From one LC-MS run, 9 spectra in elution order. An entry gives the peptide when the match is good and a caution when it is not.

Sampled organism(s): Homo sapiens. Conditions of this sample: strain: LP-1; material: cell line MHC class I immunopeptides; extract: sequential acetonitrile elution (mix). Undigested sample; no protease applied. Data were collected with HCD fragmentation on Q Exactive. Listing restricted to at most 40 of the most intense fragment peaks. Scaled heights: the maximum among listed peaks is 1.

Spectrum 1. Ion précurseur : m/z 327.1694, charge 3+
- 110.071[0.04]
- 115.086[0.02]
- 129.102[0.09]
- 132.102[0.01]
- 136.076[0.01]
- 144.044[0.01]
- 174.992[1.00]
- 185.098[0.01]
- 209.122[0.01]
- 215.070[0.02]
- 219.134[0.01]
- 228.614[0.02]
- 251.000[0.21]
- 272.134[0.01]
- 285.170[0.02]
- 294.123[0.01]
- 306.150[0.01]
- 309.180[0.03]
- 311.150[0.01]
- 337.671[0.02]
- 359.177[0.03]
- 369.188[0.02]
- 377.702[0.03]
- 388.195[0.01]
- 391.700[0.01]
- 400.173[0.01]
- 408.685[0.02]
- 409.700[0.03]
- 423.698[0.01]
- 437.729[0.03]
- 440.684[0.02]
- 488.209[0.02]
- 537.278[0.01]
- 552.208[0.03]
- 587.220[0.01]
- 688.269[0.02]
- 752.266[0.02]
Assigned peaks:
219.134: y2 +TV
228.614: b4^2
311.150: y6-H2O^2
437.729: y8-H2O^2
110.071: immonium H
Peptide: SPRDPAHTV
Estimated probability: 0.65
Also possible: -

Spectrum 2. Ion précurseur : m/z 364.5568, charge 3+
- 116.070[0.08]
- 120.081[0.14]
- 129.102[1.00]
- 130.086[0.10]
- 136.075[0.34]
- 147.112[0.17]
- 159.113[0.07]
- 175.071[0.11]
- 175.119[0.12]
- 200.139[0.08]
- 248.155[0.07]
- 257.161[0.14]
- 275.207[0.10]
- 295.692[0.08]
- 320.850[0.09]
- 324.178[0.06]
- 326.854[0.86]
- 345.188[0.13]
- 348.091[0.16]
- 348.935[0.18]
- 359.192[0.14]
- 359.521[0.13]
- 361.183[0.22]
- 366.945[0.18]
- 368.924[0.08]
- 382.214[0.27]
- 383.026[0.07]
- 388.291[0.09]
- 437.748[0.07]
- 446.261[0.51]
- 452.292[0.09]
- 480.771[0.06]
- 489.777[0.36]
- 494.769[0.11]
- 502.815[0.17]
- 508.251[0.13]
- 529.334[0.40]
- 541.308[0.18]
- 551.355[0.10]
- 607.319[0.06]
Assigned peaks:
147.112: y1 +K
275.207: y2 +K
388.291: y3 +L
551.355: y4 +Y
452.292: y7^2 +RPV
502.815: y8^2 +T
345.188: b3 +STR
541.308: b5 +PV
129.102: y1-H2O
130.086: y1-NH3
136.075: immonium Y
Peptide: STRPVYLKK
Estimated probability: 0.99
Also possible: -
Elemental formula: C50H86N14O13
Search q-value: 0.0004
From protein: Inner nuclear membrane protein Man1 (LEMD3, Q9Y2U8)

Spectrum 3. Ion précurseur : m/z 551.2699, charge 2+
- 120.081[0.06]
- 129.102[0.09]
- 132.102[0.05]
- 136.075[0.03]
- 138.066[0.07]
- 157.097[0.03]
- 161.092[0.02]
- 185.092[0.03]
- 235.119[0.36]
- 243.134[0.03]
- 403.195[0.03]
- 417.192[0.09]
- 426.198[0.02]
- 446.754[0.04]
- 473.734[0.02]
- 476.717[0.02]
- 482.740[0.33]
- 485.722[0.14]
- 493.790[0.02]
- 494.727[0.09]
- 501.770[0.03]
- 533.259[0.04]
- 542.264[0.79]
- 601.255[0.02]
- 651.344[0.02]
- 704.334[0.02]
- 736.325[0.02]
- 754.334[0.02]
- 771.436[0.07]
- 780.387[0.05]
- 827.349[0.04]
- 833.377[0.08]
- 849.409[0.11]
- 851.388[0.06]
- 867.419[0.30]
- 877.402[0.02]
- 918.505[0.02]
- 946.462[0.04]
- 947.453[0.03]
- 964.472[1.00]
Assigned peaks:
132.102: y1 +L
651.344: y5
780.387: y6 +E
867.419: y7 +S
964.472: y8 +P
482.740: y8^2
235.119: b2 +HP
485.722: b8^2
243.134: y2-H2O
849.409: y7-H2O
946.462: y8-H2O
947.453: y8-NH3
473.734: y8-H2O^2
476.717: b8-H2O^2
542.264: prec-H2O^2
157.097: internal PS-CO
185.092: internal PS
704.334: internal PSERSF
120.081: immonium F
Peptide: HPSERSFEL
Estimated probability: 0.99
Also possible: -
Elemental formula: C48H72N14O16
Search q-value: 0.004
From protein: Mitotic deacetylase-associated SANT domain protein (MIDEAS, Q6PJG2)

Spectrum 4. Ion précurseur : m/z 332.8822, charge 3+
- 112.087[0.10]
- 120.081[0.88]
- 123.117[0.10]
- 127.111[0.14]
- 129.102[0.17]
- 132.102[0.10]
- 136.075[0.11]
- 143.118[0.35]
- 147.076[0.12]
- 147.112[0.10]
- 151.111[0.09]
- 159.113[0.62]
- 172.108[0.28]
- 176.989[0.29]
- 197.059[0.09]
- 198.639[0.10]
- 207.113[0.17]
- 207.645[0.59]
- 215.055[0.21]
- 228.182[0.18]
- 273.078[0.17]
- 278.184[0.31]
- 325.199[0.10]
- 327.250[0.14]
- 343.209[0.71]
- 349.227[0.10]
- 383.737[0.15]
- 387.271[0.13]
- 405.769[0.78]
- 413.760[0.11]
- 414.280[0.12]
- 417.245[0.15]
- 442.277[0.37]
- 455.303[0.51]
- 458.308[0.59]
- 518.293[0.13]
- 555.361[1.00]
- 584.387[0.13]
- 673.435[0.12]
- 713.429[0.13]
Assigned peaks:
132.102: y1 +L
387.271: y3 +RV
458.308: y4 +A
555.361: y5 +P
278.184: y5^2
405.769: y7^2 +RV
455.303: y8^2 +V
343.209: b3 +SVR
172.108: b3^2
442.277: b4 +V
383.737: b7^2 +PAR
325.199: b3-H2O
159.113: a2
414.280: a4
112.087: immonium R-NH3
Peptide: SVRVPARVL
Estimated probability: 0.99
Also possible: -
Elemental formula: C44H81N15O11
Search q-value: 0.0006
From protein: Enoyl-CoA delta isomerase 1, mitochondrial (ECI1, P42126)

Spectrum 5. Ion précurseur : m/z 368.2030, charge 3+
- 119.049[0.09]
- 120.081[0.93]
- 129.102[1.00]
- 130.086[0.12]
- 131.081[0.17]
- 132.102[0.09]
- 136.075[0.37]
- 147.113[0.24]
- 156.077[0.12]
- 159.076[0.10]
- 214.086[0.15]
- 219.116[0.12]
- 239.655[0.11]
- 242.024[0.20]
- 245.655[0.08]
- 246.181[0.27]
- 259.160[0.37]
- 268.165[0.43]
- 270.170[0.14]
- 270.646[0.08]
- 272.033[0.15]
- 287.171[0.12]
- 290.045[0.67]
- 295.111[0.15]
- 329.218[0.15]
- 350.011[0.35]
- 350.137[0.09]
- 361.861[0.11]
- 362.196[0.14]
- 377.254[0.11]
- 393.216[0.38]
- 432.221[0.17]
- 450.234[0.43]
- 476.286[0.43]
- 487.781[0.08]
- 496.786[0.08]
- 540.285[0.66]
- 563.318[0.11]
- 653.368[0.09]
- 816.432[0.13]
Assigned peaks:
147.113: y1 +K
246.181: y2 +V
393.216: y3 +M(+15.99)
540.285: y4 +F
270.646: y4^2
653.368: y5 +I
816.432: y6 +Y
159.076: b2 +GT
287.171: b3 +K
450.234: b4 +Y
563.318: b5 +I
129.102: y1-H2O
130.086: y1-NH3
329.218: y3-CH4SO
476.286: y4-CH4SO
432.221: b4-H2O
131.081: a2
362.196: prec-H2O^3
295.111: internal FM(+15.99)
120.081: immonium F
136.075: immonium Y
Peptide: GTKYIFM(+15.99)VK
Estimated probability: 0.99
Also possible: -
Elemental formula: C52H83N11O13S
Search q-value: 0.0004
From protein: E3 ubiquitin-protein ligase Midline-1 (MID1, O15344)

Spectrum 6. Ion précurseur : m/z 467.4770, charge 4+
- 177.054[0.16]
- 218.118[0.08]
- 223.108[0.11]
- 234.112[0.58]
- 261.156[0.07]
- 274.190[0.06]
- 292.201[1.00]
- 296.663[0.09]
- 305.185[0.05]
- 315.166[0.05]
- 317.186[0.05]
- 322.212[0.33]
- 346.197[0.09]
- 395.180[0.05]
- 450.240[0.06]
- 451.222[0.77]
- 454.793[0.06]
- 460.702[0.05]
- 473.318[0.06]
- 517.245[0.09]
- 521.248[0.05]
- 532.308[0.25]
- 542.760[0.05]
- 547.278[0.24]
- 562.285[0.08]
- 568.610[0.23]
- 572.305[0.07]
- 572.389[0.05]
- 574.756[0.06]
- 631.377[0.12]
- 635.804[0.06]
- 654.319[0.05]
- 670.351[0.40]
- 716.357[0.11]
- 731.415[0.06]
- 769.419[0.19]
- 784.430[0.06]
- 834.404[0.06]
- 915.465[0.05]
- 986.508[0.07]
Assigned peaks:
395.180: y7^2
460.702: y8^2 +M
517.245: y9^2 +L
574.756: y10^2 +D
568.610: y15^3
521.248: b4
834.404: b7 +VVD
654.319: y6-CH4SO
542.760: y10-CH4SO^2
223.108: a2
Peptide: YSNRVVDLMAHM(+15.99)ASKE
Estimated probability: 0.80
Also possible: YSNRVVDLM(+15.99)AHMASKE [0.10]
From protein: Glyceraldehyde-3-phosphate dehydrogenase (GAPDH, P04406)

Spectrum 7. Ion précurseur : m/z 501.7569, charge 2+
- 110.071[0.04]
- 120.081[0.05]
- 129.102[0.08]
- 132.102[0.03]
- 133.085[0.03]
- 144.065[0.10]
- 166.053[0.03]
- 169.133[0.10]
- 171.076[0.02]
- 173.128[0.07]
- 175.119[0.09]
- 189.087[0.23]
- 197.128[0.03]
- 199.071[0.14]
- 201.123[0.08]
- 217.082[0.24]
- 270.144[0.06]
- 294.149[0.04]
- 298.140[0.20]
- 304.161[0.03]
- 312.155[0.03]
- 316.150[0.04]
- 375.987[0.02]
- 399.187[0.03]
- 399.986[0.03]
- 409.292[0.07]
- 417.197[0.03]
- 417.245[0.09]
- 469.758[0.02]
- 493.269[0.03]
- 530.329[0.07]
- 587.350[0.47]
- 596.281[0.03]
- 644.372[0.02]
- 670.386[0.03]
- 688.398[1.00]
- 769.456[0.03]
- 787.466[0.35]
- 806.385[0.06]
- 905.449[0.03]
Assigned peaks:
166.053: y1 +M(+15.99)
294.149: y2 +K
806.385: y6
905.449: y7 +V
197.128: b2 +PV
312.155: b3 +D
596.281: b5 +FH
169.133: a2
469.758: prec-CH4SO^2
110.071: immonium H
120.081: immonium F
Peptide: PVDFHIKM(+15.99)
Estimated probability: 0.90
Also possible: -
Elemental formula: C46H71N11O12S
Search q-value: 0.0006
From protein: Lethal(3)malignant brain tumor-like protein 2 (L3MBTL2, Q969R5)

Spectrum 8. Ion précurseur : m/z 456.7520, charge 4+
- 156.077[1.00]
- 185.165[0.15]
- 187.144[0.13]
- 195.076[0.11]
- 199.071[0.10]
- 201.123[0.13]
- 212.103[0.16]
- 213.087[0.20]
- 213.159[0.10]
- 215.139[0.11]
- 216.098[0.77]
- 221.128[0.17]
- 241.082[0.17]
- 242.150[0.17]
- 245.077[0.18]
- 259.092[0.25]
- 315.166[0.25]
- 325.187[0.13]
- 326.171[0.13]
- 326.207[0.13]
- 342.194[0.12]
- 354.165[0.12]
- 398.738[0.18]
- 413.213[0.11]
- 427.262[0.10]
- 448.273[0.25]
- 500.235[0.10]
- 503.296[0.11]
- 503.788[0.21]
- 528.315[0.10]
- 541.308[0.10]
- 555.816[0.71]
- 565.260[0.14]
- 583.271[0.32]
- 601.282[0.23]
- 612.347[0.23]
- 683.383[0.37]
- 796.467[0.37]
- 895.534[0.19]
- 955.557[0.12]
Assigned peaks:
156.077: y1 +H
413.213: y3 +EK
541.308: y4 +K
612.347: y5 +A
683.383: y6 +A
342.194: y6^2
796.467: y7 +L
398.738: y7^2
895.534: y8 +V
448.273: y8^2
555.816: y10^2 +SQ
259.092: b2 +EE
500.235: b4 +IQ
601.282: b5 +T
503.296: y9-H2O^2
503.788: y9-NH3^2
241.082: b2-H2O
354.165: b3-H2O
583.271: b5-H2O
185.165: internal VL-CO
187.144: internal TL-CO
201.123: internal LS
213.159: internal VL
215.139: internal TL
216.098: internal SQ
242.150: internal IQ
315.166: internal SQV
Peptide: EEIQTLSQVLAAKEKH
Estimated probability: 0.99
Also possible: -
Elemental formula: C79H134N22O27
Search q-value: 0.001
From protein: Tumor protein D52 (TPD52, P55327)

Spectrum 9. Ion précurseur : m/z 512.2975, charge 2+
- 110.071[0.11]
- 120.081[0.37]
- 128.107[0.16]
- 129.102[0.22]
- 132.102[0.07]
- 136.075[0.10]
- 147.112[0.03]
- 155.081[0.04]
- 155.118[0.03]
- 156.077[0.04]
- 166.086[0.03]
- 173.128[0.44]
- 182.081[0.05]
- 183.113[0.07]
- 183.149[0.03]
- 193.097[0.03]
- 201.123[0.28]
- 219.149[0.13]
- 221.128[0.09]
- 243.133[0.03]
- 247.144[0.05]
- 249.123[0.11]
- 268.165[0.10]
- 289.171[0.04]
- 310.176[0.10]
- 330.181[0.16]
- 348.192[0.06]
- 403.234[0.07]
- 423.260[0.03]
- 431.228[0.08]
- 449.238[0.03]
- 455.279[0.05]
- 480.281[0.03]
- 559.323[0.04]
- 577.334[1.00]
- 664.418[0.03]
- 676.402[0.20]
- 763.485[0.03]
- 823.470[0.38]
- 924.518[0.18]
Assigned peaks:
147.112: y1 +K
310.176: y2 +Y
423.260: y3 +L
480.281: y4 +G
577.334: y5 +P
289.171: y5^2
676.402: y6 +V
823.470: y7 +F
924.518: y8 +T
201.123: b2 +VT
348.192: b3 +F
129.102: y1-H2O
183.113: b2-H2O
330.181: b3-H2O
173.128: a2
155.081: internal PG
219.149: internal FV-CO
221.128: internal TF-CO
247.144: internal FV
249.123: internal TF
268.165: internal PGL
431.228: internal PGLY
120.081: immonium F
136.075: immonium Y
Peptide: VTFVPGLYK
Estimated probability: 0.99
Also possible: -
Elemental formula: C51H78N10O12
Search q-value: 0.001